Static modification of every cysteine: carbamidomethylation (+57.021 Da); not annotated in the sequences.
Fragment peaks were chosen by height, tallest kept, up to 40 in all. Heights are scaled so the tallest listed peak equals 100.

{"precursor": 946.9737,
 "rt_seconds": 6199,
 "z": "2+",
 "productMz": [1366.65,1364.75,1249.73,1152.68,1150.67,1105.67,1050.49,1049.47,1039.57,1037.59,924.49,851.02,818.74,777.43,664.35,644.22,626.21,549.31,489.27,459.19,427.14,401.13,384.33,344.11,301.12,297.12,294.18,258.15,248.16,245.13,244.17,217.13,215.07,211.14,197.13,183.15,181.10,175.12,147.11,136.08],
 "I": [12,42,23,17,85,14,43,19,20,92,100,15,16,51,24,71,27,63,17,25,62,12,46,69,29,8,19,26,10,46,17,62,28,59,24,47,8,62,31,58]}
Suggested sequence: (fo)-DAEGQDVLLFIDNIFR 0.85
Modified residues: formylation on the N-terminus
Formula: C85H129N21O28
Monoisotopic mass: 1891.9316 Da
Bonds covered: 12 of 15
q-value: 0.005
Neutral mass: 1891.933 Da
Labelled peaks:
175.12 y1+
215.07 b2+
301.12 GQD internal
344.11 b3+
401.13 b4+
489.27 LFID internal
549.31 y4+
626.21 b6-H2O+
644.22 b6+
664.35 y5+
777.43 y6+
924.49 y7+
1037.59 y8+
1150.67 y9+
1249.73 y10+
1364.75 y11+

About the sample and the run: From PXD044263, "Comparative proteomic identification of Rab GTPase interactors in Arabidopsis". The sample was prepared from Arabidopsis thaliana. Sample conditions: strain: Col-0; material: roots; treatment: naphthyl acetic acid; dose: 5 µM; time: 3 days after treatment (17 days growth); medium: 0.3x Murashige and Skoog, 1% sucrose, liquid; extract: anti-GFP co-immunoprecipitation of crosslinked microsomes. Enzyme used for proteolysis: trypsin. The mass spectrometer used for acquisition was Q Exactive.